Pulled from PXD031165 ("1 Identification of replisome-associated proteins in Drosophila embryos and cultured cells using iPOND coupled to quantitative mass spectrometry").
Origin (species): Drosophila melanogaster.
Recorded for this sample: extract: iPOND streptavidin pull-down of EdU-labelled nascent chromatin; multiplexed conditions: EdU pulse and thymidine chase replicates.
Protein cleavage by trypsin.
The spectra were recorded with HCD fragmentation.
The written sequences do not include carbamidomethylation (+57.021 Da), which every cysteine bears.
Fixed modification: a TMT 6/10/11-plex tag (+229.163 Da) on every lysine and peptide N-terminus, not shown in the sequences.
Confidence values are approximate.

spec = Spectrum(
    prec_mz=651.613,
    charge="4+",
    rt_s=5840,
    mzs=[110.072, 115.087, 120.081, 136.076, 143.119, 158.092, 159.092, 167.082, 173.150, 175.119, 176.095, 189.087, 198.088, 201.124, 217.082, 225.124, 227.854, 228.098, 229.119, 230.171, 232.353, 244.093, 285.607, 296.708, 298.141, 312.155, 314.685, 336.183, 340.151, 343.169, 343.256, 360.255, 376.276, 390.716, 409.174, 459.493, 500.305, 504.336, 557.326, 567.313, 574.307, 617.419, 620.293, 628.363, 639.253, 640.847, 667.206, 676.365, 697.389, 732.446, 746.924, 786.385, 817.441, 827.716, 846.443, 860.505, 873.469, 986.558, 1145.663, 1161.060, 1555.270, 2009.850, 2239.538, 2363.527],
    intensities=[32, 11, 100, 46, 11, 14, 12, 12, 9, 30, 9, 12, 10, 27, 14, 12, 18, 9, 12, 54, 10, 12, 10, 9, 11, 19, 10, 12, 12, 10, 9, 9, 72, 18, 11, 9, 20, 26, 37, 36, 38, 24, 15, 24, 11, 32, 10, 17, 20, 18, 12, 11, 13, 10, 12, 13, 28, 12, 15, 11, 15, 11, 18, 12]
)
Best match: QAAGASTGLSELDSLLQDLQK (prob. 99%)
Bond coverage: 10 of 20 | Stretches of unproven order: Q1-A3, S6-G8, S10-L16
Identified fragments:
tag ion 230.171
y(1)+ 376.276
b(3)+ 500.305
y(2)+ 504.336
b(4)+ 557.326
y(3)+ 617.419
b(5)+ 628.363
b(6)-H2O+ 697.389
y(4)+ 732.446
y(5)+ 860.505
b(8)+ 873.469
b(9)+ 986.558